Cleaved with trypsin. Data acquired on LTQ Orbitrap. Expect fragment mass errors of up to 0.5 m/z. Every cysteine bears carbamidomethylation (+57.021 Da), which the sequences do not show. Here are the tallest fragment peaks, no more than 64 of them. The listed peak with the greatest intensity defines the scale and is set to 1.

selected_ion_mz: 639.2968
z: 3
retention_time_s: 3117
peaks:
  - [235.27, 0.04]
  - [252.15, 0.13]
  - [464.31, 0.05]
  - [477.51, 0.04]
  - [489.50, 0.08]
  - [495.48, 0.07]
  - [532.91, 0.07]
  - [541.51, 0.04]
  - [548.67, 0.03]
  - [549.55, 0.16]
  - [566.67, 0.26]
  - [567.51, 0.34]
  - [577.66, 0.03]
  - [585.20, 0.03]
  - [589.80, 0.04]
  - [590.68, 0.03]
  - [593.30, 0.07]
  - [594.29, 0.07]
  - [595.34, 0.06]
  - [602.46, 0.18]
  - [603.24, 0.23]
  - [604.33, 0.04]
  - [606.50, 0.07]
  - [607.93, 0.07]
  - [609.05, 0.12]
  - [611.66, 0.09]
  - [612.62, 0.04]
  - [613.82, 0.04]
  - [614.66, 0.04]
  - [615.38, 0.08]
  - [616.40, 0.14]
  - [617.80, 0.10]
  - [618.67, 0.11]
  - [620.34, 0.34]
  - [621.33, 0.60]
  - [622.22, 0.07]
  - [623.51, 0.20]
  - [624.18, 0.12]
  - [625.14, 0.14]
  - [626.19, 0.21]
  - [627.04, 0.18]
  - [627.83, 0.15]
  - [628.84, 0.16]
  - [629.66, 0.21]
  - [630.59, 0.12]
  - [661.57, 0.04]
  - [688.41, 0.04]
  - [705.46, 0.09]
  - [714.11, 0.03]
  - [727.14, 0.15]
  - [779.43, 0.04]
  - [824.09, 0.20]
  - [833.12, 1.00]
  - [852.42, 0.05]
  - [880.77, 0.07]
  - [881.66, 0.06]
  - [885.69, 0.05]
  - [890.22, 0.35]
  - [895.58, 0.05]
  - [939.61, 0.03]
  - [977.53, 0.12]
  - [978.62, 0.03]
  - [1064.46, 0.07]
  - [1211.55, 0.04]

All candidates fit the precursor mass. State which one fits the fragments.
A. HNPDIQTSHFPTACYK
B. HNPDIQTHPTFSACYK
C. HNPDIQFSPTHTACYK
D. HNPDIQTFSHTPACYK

C, namely HNPDIQFSPTHTACYK. Matched b and y ions stand at 13 for A, 14 for B, 21 for C and 14 for D.

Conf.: 99%
Assignments: 833.12: y14(2+); 890.22: y15(2+); 824.09: y14-H2O(2+); 628.84: b11-H2O(2+); 727.14: y12(2+); 625.14: y5-NH3; 252.15: b2; 624.18: y5-H2O; 977.53: y8; 705.46: b6; 489.50: y8(2+); 1064.46: y9; 606.50: y10(2+); 532.91: y9(2+); 464.31: b4; 852.42: b7; 1211.55: y10; 779.43: y6; 939.61: b8; 978.62: y8 M+1